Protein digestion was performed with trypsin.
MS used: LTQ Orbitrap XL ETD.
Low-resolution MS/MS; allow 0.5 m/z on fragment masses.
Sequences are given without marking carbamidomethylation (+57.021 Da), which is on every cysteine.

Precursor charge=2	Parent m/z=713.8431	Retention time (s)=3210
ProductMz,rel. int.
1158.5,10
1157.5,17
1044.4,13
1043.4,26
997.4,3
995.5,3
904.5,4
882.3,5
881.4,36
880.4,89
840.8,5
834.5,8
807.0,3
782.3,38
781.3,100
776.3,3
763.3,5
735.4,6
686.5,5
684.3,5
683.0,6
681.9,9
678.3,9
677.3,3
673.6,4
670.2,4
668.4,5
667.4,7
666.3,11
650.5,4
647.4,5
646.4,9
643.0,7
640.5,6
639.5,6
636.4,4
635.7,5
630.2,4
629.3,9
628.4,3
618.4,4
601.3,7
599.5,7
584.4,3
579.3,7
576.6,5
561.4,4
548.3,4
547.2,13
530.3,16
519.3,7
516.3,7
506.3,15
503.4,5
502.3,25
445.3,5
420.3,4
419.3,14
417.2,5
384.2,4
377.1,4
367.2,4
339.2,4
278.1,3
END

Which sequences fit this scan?
VGLNYVS[Formyl]CSPFR - very likely

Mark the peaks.
781.3 (y6+) | 880.4 (y7+) | 782.3 (y6+ M+1) | 881.4 (y7+ M+1) | 1043.4 (y8+) | 1157.5 (y9+) | 530.3 (b5-NH3+) | 506.3 (y4+) | 419.3 (y3+) | 1044.4 (y8+ M+1) | 547.2 (b5+) | 666.3 (y5+) | 1158.5 (y9+ M+1) | 629.3 (b6-NH3+) | 646.4 (b6+) | 579.3 (y9++) | 519.3 (a5+) | 763.3 (y6-H2O+) | 420.3 (y3+ M+1) | 367.2 (b4-NH3+) | 548.3 (b5+ M+1) | 384.2 (b4+) | 630.2 (b6-NH3+ M+1) | 618.4 (a6+) | 628.4 (b6-H2O+)

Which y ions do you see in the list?
y3, y4, y5, y6, y7, y8 and y9.

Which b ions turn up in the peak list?
b4, b5 and b6.

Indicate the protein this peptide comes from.
Pyruvate, phosphate dikinase (C3747_44g137, A0A2V2WXN9), residues 872 to 883 (shared; other genes: 3).